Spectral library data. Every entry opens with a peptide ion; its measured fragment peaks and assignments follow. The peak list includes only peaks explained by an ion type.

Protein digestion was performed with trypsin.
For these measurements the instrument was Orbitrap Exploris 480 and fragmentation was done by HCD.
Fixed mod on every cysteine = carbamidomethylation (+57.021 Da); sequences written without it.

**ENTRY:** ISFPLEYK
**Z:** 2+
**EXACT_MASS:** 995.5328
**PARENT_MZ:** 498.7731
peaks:
120.081,100.00 [immonium F]
649.355,91.46 [y5]
883.455,77.25 [y7]
796.424,50.29 [y6]
173.128,41.04 [a2]
129.102,40.31 [y1-H2O]
201.123,31.15 [b2]
340.185,21.79 [internal PLE]
147.112,21.02 [y1]
136.075,18.92 [immonium Y]
310.176,16.98 [y2]
325.181,15.09 [y5(2+)]
183.113,14.82 [b2-H2O]
398.715,14.32 [y6(2+)]
552.302,10.17 [y4]
130.086,10.00 [y1-NH3]
211.144,9.45 [internal PL]
439.217,9.37 [y3]
487.256,8.04 [internal FPLE]
421.205,7.00 [y3-H2O]
330.182,6.45 [b3-H2O]
Chance of being right: 0.99